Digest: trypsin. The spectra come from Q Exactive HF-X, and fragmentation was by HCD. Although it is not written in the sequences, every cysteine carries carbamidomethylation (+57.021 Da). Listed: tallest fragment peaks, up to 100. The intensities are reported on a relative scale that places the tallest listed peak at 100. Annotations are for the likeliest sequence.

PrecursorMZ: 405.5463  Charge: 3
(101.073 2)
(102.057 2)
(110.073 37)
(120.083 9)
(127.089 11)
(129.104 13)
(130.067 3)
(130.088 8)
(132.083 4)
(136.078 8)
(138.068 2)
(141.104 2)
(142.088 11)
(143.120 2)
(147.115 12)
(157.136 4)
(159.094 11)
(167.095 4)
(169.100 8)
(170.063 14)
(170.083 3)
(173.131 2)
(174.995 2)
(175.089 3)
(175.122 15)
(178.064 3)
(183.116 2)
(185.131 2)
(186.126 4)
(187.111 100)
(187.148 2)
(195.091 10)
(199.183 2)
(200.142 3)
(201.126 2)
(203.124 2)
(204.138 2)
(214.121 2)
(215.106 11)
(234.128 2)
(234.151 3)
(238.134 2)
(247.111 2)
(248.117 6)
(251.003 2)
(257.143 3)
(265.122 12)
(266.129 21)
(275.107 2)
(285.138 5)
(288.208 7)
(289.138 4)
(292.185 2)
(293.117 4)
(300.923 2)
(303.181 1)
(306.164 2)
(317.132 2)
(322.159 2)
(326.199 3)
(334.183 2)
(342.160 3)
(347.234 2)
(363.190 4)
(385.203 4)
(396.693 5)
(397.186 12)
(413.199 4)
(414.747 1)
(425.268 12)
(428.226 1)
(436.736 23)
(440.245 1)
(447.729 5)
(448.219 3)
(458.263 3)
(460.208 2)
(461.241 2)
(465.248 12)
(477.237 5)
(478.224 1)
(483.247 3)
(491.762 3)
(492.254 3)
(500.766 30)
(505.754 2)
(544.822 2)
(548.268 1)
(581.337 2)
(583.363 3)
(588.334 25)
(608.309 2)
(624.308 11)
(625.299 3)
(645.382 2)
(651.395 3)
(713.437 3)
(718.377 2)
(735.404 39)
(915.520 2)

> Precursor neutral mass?
A neutral mass of 1213.617 Da follows from (m/z − 1.00728) × 3.

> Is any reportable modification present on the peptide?
No reportable modification.

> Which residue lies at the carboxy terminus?
R = arginine.

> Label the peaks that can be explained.
175.122  y1 +R
288.208  y2 +L
425.268  y3 +H
588.334  y4 +Y
735.404  y5 +F
436.736  y6++ +H
465.248  y7++ +G
500.766  y8++ +A
334.183  y8+++
215.106  b2 +DV
718.377  y5-NH3
428.226  y6-NH3++
492.254  y8-NH3++
187.111  a2
167.095  GH-CO internal
195.091  GH internal
257.143  HF-CO internal
266.129  AGH internal
285.138  HF internal
342.160  GHF internal
413.199  AGHF internal
110.073  imm H
120.083  imm F
136.078  imm Y

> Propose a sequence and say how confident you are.
DVAGHFYHLR (0.99)